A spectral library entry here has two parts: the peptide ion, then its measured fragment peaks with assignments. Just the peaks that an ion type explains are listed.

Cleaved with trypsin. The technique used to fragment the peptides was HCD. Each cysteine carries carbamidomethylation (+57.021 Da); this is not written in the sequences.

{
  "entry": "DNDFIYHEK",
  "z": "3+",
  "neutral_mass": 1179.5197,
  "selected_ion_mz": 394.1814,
  "ions": {"84.045": [7, "Imm-E-H2O"], "84.082": [11, "Imm-K-NH3"], "86.097": [100, "Imm-L/I"], "87.056": [3, "Imm-N"], "88.040": [26, "a1"], "102.055": [6, "Imm-E"], "110.072": [18, "Imm-H"], "120.081": [26, "Imm-F"], "129.103": [10, "y1-H2O"], "130.066": [2, "y2-NH3²⁺"], "130.087": [6, "y1-NH3"], "136.076": [18, "Imm-Y"], "147.113": [9, "y1"], "202.082": [2, "a2"], "207.112": [2, "y3²⁺"], "212.067": [1, "b2-H2O"], "213.051": [2, "b2-NH3"], "230.078": [3, "b2"], "235.108": [9, "int(DF-CO)"], "239.113": [2, "int(HE-CO)"], "258.145": [4, "y2-H2O"], "263.103": [2, "int(DF)"], "267.109": [6, "int(HE)"], "276.155": [4, "y2"], "288.643": [8, "y4²⁺"], "301.130": [11, "int(YH)"], "345.185": [4, "y5²⁺"], "413.215": [11, "y3"], "430.173": [4, "int(YHE)"], "576.278": [11, "y4"], "689.361": [4, "y5"]}
}
Confidence: confident

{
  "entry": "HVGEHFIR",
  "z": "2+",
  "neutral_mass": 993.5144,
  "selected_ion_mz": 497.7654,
  "ions": {"72.082": [39, "Imm-V"], "84.045": [11, "Imm-E-H2O"], "86.097": [54, "Imm-L/I"], "102.055": [16, "Imm-E"], "110.072": [100, "Imm-H"], "112.088": [7, "Imm-R-NH3"], "120.081": [14, "Imm-F"], "157.110": [3, "y1-H2O"], "158.093": [6, "y1-NH3"], "175.119": [46, "y1"], "209.140": [65, "a2"], "237.135": [30, "b2"], "271.177": [4, "y2-NH3"], "280.633": [3, "b5²⁺"], "288.203": [5, "y2"], "324.132": [4, "int(GEH)"], "423.199": [3, "b4"], "429.236": [3, "y7²⁺"], "471.201": [4, "int(GEHF)"], "572.330": [11, "y4"], "758.394": [52, "y6"], "857.466": [22, "y7"]}
}
Confidence: confident